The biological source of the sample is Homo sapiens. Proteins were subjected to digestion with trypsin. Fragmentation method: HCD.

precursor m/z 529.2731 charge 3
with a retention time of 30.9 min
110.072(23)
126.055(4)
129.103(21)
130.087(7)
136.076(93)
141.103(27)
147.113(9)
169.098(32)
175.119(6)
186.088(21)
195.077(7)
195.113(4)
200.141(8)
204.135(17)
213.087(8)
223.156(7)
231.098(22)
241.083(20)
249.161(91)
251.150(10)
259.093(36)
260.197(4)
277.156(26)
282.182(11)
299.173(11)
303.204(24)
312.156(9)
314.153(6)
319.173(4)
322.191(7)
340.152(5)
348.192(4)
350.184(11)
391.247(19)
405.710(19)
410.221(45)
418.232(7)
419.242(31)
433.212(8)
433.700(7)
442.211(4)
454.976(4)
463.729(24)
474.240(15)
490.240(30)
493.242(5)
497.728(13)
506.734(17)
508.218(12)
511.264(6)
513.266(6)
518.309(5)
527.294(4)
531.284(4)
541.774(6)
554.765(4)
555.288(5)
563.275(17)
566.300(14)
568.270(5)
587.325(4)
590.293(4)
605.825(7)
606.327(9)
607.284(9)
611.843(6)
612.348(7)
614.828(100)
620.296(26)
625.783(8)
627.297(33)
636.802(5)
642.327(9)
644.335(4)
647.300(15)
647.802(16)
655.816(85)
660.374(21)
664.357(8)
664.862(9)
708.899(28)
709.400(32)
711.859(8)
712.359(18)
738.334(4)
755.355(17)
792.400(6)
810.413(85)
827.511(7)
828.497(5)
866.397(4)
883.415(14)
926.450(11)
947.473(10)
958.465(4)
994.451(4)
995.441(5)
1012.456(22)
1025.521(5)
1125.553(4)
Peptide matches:
- EEVPALHPASHDVGK (confidence 99%)
Mass error: +4.9 ppm | Precursor neutral mass: 1584.797 Da
Fragment assignments:
614.828 y12 2+
810.413 y8
410.221 y12 3+
259.093 b2
419.242 internal-PALH
303.204 y3
110.072 imm. H
231.098 a2
129.103 y1-H2O
241.083 b2-H2O
405.710 y8 2+
204.135 y2
474.240 y9 2+
566.300 y11 2+
508.218 internal-PASHD
282.182 internal-PAL
947.473 y9
607.284 internal-PASHDV
664.862 y13 2+ M+1
642.327 y6
147.113 y1
606.327 y12-H2O 2+ M+1
664.357 y13 2+
322.191 internal-ALH
130.087 y1-NH3
418.232 y4
605.825 y12-H2O 2+
792.400 y8-H2O
340.152 b3-H2O
555.288 y5